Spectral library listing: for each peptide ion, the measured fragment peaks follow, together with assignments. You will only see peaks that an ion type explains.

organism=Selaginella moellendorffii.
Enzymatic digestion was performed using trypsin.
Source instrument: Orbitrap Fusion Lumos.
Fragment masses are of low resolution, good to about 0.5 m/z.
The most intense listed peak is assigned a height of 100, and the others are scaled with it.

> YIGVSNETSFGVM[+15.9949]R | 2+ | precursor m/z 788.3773
625.5 25 y5
650.5 31 y12++
712.5 27 y6
763.6 26 b7
779.8 96 parent-H2O++
813.6 40 y7
1056.8 31 y9
1143.7 100 y10
1144.7 35 y10 13C
1299.9 45 y12
Confidence: 0.99

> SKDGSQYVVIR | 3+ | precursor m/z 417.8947
288.4 21 y2
325.4 19 y5++
383.9 37 b7++
387.4 100 y3
486.5 46 y4
487.4 18 y4 13C
519.2 14 y9++
603.4 22 b6
649.6 56 y5
650.5 31 y5 13C
766.5 15 b7
Confidence: 0.99